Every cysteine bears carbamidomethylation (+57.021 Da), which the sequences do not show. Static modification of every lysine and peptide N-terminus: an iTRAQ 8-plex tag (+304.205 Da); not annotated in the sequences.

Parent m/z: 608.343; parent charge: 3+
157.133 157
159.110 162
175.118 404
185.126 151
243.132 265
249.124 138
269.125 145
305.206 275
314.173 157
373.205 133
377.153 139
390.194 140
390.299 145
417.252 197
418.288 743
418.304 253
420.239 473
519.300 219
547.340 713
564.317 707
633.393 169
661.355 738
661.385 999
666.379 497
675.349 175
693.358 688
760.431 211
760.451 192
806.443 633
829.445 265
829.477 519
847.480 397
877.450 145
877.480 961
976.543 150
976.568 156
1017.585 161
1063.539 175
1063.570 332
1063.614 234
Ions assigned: 175.118 y1, 417.252 y3, 564.317 y4, 693.358 y5, 806.443 y6, 877.480 y7, 976.543 y8, 1063.570 y9, 418.304 b1, 547.340 b2, 661.385 b3, 760.451 b4, 847.480 b5, 1017.585 b7, 675.349 y5-H2O, 829.477 b5-H2O, 390.299 a1, 633.393 a3, 314.173 internal ALE
Ranking: {"LENVSVALEFLER": "high"}
Intensity explained: 59%
Backbone bonds with an ion: 11 of 12
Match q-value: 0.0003
Measured neutral mass: 1822.007 Da
Order not fixed by the main ion series: L11-E12

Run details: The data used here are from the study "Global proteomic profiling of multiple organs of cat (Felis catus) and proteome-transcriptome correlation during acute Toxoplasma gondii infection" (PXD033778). Source organism: Felis catus. Sample details: time: 7 days post-infection. Peptides were produced with trypsin as the protease. Instrument of acquisition: TripleTOF 5600.